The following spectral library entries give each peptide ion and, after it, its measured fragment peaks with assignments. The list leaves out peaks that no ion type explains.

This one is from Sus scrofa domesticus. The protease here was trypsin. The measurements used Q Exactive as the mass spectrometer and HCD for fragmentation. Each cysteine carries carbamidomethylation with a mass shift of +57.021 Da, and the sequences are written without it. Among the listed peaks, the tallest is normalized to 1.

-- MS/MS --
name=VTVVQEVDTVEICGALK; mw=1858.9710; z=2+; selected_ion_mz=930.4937
129.102 / 0.07 = y1-H2O
130.085 / 0.05 = y1-NH3
147.112 / 0.10 = y1
171.148 / 0.14 = int VV-CO
173.128 / 0.19 = a2
183.112 / 0.42 = b2-H2O
199.143 / 0.08 = int VV
201.123 / 0.37 = b2
211.107 / 0.07 = int EV-H2O
228.133 / 0.26 = int VQ
229.117 / 0.06 = int EV
230.113 / 0.08 = int QE-CO
240.097 / 0.04 = int QE-H2O
242.148 / 0.05 = int GAL
258.107 / 0.18 = int QE
260.196 / 0.07 = y2
274.120 / 0.04 = int IC
282.180 / 1.00 = b3-H2O
289.095 / 0.13 = int CGA
298.140 / 0.06 = int VDT-H2O
300.191 / 0.30 = b3
316.150 / 0.03 = int VDT
327.201 / 0.07 = int VVQ
330.167 / 0.04 = int TVE
331.232 / 0.04 = y3
339.165 / 0.05 = int VQE-H2O
357.175 / 0.24 = int VQE
371.264 / 0.11 = a4
388.253 / 0.18 = y4
399.259 / 0.09 = b4
402.179 / 0.07 = int ICGA
428.247 / 0.06 = int TVVQ
445.189 / 0.09 = int EVDT
456.244 / 0.10 = int VVQE
510.293 / 0.05 = b5-NH3
527.318 / 0.03 = b5
548.283 / 0.37 = y5
638.353 / 0.06 = b6-H2O
656.362 / 0.07 = b6
661.366 / 0.23 = y6
722.362 / 0.05 = y13-H2O(2+)
772.392 / 0.05 = y7-H2O
790.411 / 0.25 = y7
889.477 / 0.09 = y8
990.525 / 0.18 = y9
1105.553 / 0.29 = y10
1204.618 / 0.22 = y11
1315.645 / 0.03 = y12-H2O
1316.642 / 0.03 = y12-NH3
1333.657 / 0.16 = y12
1334.665 / 0.19 = y12+i
1443.721 / 0.04 = y13-H2O
1444.702 / 0.14 = y13-NH3
1445.698 / 0.14 = y13-NH3+i
1461.722 / 0.11 = y13
1462.727 / 0.11 = y13+i
1560.788 / 0.05 = y14
1561.790 / 0.07 = y14+i
ID confidence: 99%

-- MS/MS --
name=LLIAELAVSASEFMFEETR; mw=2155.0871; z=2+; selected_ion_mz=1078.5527
157.133 / 0.03 = int IA-CO
175.118 / 0.17 = y1
185.127 / 0.14 = int IA
199.180 / 0.25 = a2
201.086 / 0.12 = int AE
227.174 / 0.47 = b2
243.131 / 0.04 = int EL
276.165 / 0.31 = y2
298.212 / 0.16 = int LIA
314.169 / 0.48 = int IAE
340.257 / 0.24 = b3
364.146 / 0.04 = int SEF
385.207 / 0.15 = int AELA
405.209 / 0.19 = y3
411.294 / 0.14 = b4
427.253 / 0.44 = int LIAE
512.343 / 0.12 = a5
522.329 / 0.05 = b5-H2O
534.246 / 0.06 = y4
540.336 / 0.32 = b5
653.417 / 0.07 = b6
681.320 / 0.11 = y5
724.459 / 0.03 = b7
812.365 / 0.13 = y6
959.424 / 0.24 = y7
1088.474 / 0.13 = y8
1175.497 / 0.35 = y9
1246.538 / 0.36 = y10
1315.563 / 0.12 = y11-H2O
1333.562 / 1.00 = y11
1432.636 / 0.63 = y12
1503.665 / 0.49 = y13
1616.758 / 0.28 = y14
1745.787 / 0.07 = y15
1816.843 / 0.13 = y16
ID confidence: 99%